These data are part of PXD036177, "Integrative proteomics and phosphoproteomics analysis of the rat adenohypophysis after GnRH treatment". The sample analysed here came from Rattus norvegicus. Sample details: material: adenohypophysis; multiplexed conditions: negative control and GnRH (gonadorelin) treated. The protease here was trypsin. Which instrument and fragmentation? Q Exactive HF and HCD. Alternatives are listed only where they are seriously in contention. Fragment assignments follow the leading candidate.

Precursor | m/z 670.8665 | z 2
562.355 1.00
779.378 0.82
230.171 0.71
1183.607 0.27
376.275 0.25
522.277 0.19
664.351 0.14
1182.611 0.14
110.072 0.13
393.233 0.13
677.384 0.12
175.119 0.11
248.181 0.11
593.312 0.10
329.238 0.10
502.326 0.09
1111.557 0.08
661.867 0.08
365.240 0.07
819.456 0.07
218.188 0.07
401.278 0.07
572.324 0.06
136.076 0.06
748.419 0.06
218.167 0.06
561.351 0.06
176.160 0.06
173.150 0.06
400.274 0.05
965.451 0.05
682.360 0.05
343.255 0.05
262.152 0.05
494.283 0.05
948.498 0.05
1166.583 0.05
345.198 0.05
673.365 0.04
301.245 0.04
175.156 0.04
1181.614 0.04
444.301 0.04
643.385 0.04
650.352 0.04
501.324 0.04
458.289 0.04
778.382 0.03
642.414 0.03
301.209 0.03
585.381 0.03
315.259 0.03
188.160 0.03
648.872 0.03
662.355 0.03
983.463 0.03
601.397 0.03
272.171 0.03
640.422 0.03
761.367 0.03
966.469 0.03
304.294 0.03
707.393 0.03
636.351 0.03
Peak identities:
y(1): 376.275
y(2): 562.355
y(3): 677.384
y(4): 748.419
y(5): 819.456
y(6): 948.498
b(1): 393.233
b(2): 522.277
b(3): 593.312
b(4): 664.351
b(5): 779.378
b(6): 965.451
b(5)-H2O: 761.367
a(1): 365.240
a(2): 494.283
a(4): 636.351
precursor-H2O 2+: 661.867
precursor-NH3 2+: 662.355
Imm-Y: 136.076
whole tag: 230.171
Candidates:
#1 (tmt)-YEAAN(deam)WK(tmt): near certain
Monoisotopic mass: 1339.7178 Da | Error: +0.5 ppm | Bonds covered: 6 of 6 | Measured neutral mass: 1339.718 Da | Stretches of unproven order: none